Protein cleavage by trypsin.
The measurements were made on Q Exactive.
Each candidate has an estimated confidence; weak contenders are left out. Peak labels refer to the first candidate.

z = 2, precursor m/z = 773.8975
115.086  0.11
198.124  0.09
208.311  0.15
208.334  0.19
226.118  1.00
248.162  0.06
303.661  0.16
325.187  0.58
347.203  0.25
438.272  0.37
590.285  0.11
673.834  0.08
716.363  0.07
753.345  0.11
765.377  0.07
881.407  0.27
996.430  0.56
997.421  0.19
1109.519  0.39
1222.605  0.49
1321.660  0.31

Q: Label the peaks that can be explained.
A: a2 198.124, b2 226.118, b3 325.187, y3 347.203, b4 438.272, y6 590.285, y13-H2O++ 716.363, y7 753.345, precursor-NH3++ 765.377, y8 881.407, y9 996.430, y10 1109.519, y11 1222.605, y12 1321.660

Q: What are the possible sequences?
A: PQVLIDQYGADTAR
Conf.: secure

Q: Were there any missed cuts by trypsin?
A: The peptide contains none.

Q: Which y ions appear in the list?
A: y3, y6, y7, y8, y9, y10, y11 and y12.